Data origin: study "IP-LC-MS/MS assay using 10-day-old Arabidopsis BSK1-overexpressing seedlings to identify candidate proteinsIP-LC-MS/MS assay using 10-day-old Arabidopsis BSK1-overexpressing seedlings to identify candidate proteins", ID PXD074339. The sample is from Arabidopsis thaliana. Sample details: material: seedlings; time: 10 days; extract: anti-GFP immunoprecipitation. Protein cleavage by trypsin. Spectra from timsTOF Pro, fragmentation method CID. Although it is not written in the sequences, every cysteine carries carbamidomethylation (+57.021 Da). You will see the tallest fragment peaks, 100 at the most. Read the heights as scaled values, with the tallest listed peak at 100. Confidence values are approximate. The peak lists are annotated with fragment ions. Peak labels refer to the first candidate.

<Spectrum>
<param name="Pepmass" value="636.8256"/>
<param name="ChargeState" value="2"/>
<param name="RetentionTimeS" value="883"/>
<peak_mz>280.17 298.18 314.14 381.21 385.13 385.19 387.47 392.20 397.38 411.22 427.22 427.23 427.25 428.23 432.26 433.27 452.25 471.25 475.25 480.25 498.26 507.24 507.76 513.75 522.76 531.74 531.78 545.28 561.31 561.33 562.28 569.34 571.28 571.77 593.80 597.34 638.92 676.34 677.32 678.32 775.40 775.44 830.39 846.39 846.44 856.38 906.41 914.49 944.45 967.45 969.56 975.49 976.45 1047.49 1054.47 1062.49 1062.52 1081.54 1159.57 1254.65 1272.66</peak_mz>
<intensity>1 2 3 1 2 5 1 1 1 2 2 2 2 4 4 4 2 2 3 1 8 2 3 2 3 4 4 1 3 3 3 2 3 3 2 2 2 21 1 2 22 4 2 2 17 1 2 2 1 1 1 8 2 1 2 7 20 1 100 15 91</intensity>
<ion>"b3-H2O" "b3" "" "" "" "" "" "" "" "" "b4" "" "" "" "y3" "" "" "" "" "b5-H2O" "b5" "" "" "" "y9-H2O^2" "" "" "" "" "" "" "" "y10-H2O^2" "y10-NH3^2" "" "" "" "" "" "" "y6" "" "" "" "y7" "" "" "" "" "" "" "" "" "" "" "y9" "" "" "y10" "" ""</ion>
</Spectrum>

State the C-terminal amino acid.
Arginine, R.

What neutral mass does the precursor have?
First m/z − 1.00728, then × 2: 1271.637 Da.

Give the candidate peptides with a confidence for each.
LPSEAVDEKER
Probability correct: 99%
Other candidates: none found